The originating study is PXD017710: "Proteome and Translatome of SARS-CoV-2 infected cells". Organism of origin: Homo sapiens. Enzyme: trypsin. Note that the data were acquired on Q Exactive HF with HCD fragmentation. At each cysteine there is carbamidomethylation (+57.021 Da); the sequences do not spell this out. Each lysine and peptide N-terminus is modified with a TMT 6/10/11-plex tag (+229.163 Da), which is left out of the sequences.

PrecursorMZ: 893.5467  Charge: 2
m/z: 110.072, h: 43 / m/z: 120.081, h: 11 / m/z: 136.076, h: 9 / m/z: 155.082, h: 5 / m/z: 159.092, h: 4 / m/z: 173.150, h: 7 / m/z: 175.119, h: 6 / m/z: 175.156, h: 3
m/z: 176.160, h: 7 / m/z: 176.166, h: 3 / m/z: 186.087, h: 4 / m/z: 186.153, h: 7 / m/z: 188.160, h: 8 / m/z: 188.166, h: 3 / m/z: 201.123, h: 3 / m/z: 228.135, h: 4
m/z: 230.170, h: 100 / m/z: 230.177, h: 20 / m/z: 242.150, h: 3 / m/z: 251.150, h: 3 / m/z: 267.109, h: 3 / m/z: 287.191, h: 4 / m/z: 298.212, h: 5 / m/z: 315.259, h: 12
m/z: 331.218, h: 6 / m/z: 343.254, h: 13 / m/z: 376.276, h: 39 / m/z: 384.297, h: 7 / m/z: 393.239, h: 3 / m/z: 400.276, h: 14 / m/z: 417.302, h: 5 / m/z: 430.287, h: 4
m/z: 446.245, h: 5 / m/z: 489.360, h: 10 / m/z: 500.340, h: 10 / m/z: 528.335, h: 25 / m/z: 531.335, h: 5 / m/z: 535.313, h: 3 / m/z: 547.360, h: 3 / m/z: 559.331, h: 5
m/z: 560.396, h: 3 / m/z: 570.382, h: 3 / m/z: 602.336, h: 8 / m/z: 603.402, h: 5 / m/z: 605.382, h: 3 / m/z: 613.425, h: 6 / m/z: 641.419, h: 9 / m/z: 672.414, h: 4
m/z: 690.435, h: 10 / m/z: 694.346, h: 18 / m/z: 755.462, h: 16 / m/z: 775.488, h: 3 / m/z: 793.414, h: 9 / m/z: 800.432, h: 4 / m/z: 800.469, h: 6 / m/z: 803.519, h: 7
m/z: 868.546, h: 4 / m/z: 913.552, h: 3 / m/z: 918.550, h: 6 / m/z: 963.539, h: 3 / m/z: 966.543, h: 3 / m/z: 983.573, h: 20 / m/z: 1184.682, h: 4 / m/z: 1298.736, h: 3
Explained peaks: 230.17 tag ion, 376.28 y1, 528.34 b3, 983.57 b7, 755.46 b5, 400.28 b2, 343.25 b1, 315.26 a1, 690.44 y4, 489.36 y2, 500.34 a3, 641.42 b4, 803.52 y5, 613.43 a4, 918.55 y6, 603.40 y3, 868.55 b6, 966.54 b7-NH3
Suggested sequence: LGQLNIDISNIK
P(correct): 0.99
Mods: only the fixed ones
Elemental formula: C74[13C]8H142N18[15N]2O23
Intensity explained: 52%
Bond coverage: 11 of 11
From protein: Glycerol kinase (GK, P32189)
Apparently also in the isolation window: SELIQLVAVTQK/2 at m/z 894.06, with 446.25 b2, 559.33 b3, 605.38 y3, 672.41 b4, 775.49 y5, 800.47 b5, 913.55 b6